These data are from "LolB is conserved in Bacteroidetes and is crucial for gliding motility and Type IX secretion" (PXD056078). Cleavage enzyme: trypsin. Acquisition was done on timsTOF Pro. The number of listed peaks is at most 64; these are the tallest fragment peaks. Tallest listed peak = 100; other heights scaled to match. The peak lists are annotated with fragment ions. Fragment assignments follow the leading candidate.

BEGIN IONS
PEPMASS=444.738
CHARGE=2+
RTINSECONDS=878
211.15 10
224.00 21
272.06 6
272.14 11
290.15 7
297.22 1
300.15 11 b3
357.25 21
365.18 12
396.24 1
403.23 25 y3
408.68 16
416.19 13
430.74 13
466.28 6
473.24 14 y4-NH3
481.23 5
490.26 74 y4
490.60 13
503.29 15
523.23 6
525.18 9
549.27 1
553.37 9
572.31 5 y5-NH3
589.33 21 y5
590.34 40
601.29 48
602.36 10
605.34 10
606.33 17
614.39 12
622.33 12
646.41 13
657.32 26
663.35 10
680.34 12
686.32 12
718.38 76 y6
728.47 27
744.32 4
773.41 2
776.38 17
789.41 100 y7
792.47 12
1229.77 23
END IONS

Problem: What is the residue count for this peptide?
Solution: A total of 8 residues.

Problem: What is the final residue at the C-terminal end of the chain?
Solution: R (arginine).

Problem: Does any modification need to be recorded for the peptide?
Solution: The answer is no.

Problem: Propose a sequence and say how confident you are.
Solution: VAEVSEVR [probable]